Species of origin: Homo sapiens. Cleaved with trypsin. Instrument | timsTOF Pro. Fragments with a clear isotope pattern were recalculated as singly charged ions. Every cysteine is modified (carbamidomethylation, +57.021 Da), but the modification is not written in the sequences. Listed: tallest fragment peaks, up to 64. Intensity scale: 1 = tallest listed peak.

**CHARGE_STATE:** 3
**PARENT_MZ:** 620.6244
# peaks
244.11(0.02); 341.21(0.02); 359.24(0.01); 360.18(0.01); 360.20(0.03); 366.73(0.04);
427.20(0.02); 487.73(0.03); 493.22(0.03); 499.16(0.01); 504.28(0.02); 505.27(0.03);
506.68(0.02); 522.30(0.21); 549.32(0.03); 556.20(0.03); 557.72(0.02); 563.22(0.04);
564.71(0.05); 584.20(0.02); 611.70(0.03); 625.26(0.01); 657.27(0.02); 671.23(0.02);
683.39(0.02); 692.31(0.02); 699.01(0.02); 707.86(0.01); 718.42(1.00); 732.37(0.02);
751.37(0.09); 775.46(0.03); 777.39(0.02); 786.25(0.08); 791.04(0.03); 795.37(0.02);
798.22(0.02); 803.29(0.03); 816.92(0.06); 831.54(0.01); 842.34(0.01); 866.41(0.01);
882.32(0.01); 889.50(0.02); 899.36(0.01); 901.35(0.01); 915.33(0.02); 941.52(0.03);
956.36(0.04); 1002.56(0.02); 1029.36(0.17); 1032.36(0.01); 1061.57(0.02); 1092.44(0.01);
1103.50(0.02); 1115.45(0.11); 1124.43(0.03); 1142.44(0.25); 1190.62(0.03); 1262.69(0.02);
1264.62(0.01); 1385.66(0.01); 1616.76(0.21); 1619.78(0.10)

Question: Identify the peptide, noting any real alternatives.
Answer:
* GWDSSHEDDLPVYLAR	99%

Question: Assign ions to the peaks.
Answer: y3 (359.24) | y4 (522.30) | y6 (718.42) | y9 (1061.57) | y12++ (707.86) | y13++ (751.37) | y14 (1616.76) | b2 (244.11) | b9 (1029.36) | b10 (1142.44) | y4-NH3 (505.27) | b10-H2O (1124.43)

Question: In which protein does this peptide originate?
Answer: Isoform LCRMP-4 of Dihydropyrimidinase-related protein 3 (DPYSL3, Q14195-2), residues 7 to 22.

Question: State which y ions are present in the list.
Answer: y3, y4, y6, y9, y12, y13 and y14.

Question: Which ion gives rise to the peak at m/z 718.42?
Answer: m/z 718.42 corresponds to y6, i.e. the last 6 residues (PVYLAR), charge 1+.

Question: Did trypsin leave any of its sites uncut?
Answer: Zero missed sites.